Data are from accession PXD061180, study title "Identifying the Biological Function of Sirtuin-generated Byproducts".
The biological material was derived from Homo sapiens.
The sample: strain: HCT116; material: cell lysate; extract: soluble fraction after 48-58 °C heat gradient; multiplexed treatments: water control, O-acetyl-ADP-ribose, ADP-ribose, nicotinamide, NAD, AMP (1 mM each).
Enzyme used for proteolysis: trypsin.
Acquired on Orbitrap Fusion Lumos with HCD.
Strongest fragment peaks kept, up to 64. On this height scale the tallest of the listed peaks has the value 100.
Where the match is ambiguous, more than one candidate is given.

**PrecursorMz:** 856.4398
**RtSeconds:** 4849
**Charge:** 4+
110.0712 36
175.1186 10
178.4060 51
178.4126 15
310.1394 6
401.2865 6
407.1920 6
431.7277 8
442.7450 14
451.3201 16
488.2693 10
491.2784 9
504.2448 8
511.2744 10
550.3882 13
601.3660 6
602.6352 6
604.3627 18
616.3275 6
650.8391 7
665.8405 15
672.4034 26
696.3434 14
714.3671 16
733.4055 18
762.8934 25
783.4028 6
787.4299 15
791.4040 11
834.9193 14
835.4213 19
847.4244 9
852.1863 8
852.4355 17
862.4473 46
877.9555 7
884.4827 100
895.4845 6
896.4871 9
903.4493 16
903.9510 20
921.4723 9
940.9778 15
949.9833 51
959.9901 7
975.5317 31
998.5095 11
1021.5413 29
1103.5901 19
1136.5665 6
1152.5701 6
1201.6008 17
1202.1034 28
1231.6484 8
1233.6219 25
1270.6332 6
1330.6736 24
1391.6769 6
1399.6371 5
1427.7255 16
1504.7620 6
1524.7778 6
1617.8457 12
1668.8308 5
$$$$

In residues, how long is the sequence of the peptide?
The peptide is 28 residues long.

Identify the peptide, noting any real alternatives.
(tmtpro)-GEIEELQQC(cam)LLHSGPPPPDHPDAAEILR
Match confidence: near certain

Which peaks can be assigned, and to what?
175.1186 -> y1 +R, 401.2865 -> y3 +IL, 601.3660 -> y5 +AE, 672.4034 -> y6 +A, 787.4299 -> y7 +D, 884.4827 -> y8 +P, 442.7450 -> y8++, 1021.5413 -> y9 +H, 511.2744 -> y9++, 1136.5665 -> y10 +D, 1233.6219 -> y11 +P, 1330.6736 -> y12 +P, 665.8405 -> y12++, 1427.7255 -> y13 +P, 714.3671 -> y13++, 1524.7778 -> y14 +P, 762.8934 -> y14++, 791.4040 -> y15++ +G, 1668.8308 -> y16 +S, 834.9193 -> y16++, 903.4493 -> y17++ +H, 602.6352 -> y17+++, 959.9901 -> y18++ +L, 491.2784 -> b2 +(tmtpro)-GE, 604.3627 -> b3 +I, 733.4055 -> b4 +E, 862.4473 -> b5 +E, 975.5317 -> b6 +L, 1103.5901 -> b7 +Q, 1231.6484 -> b8 +Q, 1391.6769 -> b9 +C(cam), 1504.7620 -> b10 +L, 1617.8457 -> b11 +L, 877.9555 -> b12++ +H, 921.4723 -> b13++ +S, 949.9833 -> b14++ +G, 998.5095 -> b15++ +P, 1201.6008 -> b19++, 940.9778 -> b14-H2O++, 852.1863 -> prec-NH3++++, 310.1394 -> int PPD, 407.1920 -> int PPPD, 504.2448 -> int PPPPD, 110.0712 -> immonium H, 835.4213 -> y16++ M+1, 852.4355 -> prec-NH3++++ M+1, 903.9510 -> y17++ M+1, 1202.1034 -> b19++ M+1

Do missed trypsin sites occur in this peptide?
The peptide contains none.

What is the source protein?
CAP-Gly domain-containing linker protein 2 (CLIP2, Q9UDT6), residues 517 to 544.